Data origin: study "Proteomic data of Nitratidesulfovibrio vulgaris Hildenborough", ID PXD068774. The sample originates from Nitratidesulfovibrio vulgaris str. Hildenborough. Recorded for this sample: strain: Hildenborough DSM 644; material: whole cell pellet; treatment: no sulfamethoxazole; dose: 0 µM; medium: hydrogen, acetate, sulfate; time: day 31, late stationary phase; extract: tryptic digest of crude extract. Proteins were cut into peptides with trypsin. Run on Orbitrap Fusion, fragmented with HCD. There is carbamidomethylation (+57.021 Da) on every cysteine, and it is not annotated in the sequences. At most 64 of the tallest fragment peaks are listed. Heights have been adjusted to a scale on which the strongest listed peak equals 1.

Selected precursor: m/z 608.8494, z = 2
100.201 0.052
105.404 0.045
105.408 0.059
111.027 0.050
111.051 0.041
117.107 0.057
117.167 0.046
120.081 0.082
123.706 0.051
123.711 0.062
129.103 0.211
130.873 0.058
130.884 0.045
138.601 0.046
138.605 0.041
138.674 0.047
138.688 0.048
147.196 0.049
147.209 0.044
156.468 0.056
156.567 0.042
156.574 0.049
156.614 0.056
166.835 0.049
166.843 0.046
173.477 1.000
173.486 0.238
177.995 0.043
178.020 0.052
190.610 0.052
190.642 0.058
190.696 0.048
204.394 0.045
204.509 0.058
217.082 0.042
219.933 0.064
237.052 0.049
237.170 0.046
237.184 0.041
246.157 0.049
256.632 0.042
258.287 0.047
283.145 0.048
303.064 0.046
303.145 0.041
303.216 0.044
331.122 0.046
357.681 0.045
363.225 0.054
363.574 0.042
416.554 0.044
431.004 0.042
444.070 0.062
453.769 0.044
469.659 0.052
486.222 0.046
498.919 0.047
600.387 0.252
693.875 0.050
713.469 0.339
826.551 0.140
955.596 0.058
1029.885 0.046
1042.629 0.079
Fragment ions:
| m/z | ion |
|---|---|
| 713.469 | y6 |
| 600.387 | y5 |
| 826.551 | y7 |
| 1042.629 | y9 |
| 955.596 | y8 |
| 246.157 | y2 |
| 486.222 | b5-H2O |
Rank 1: SSSELLQLIAR (confident, 99%)
Theoretical neutral mass: 1215.6823 Da | Error: +1.6 ppm | Matched intensity: 19% | Cleavages seen: 6 of 10 | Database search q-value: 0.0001 | Source protein: Methyl-accepting chemotaxis protein (DVU_1884, Q72AV6) | Organism: Nitratidesulfovibrio vulgaris